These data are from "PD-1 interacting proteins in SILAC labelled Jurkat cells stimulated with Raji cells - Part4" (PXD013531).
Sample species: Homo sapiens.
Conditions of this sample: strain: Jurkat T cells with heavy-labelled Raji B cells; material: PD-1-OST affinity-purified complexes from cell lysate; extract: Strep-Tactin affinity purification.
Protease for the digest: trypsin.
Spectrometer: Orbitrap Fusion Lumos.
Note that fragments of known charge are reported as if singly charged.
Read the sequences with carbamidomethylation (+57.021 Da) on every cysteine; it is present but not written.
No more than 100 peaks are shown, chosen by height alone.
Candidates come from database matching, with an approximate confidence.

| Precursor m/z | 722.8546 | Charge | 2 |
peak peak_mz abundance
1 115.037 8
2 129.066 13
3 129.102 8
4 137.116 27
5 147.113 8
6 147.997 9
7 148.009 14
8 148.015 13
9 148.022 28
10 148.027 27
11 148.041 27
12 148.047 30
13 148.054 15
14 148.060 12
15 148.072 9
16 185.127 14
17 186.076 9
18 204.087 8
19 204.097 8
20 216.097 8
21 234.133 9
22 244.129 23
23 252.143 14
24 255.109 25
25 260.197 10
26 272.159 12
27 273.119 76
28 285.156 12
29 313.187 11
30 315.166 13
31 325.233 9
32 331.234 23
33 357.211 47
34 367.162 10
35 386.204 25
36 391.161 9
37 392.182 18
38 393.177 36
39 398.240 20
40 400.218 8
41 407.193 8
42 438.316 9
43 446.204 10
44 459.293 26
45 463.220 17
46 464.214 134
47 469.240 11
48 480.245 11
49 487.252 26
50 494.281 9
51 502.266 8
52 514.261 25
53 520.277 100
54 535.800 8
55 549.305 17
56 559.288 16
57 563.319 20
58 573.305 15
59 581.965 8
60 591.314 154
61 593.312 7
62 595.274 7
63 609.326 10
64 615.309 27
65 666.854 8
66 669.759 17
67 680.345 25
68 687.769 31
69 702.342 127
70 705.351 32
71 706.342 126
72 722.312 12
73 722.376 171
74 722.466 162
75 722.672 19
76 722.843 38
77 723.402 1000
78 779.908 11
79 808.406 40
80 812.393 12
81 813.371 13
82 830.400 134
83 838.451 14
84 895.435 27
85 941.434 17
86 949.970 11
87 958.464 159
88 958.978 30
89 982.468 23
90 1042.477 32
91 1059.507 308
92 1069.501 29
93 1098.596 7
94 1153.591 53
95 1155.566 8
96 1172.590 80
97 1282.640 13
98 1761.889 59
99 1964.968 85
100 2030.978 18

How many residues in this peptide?
Residues: 13.

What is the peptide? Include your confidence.
  GSQITQQSTNQSR[+10.0083] 0.99

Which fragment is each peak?
y1: 185.127
b3-18: 255.109
y2: 272.159
b3: 273.119
b4: 386.204
y3: 400.218
y7-17^2+: 407.193
b5-18: 469.240
b5: 487.252
y4: 514.261
b6: 615.309
y6: 702.342
b8-18: 812.393
b8-17: 813.371
b8: 830.400
y8-17: 941.434
y8: 958.464
y9-17: 1042.477
y9: 1059.507
y10-17: 1155.566
y10: 1172.590
y11-18: 1282.640

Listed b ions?
b3, b4, b5, b6 and b8.

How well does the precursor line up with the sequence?
Error in ppm: +0.3 (calculated m/z 722.8544).

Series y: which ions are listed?
y1, y2, y3, y4, y6, y8, y9 and y10.